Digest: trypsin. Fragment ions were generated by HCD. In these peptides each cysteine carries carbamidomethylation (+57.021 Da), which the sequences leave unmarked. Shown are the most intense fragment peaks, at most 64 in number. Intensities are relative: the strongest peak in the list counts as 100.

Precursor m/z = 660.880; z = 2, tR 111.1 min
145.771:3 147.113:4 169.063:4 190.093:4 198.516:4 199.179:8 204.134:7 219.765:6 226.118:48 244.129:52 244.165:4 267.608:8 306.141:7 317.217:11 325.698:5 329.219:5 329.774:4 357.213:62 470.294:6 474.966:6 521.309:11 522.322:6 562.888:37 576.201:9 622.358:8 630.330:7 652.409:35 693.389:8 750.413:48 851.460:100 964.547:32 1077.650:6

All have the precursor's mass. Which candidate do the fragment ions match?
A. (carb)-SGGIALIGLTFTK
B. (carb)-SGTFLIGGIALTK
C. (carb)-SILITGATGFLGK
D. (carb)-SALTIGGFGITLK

C - (carb)-SILITGATGFLGK. Series b and y, matched ions: 1 for A, 1 for B, 12 for C and 1 for D.

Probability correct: 99%
Fragment assignments: 147.113 [y1], 204.134 [y2], 226.118 [b2-H2O], 244.129 [b2], 317.217 [y3], 329.219 [a3], 357.213 [b3], 470.294 [b4], 521.309 [y5], 622.358 [y6], 693.389 [y7], 750.413 [y8], 851.460 [y9], 964.547 [y10]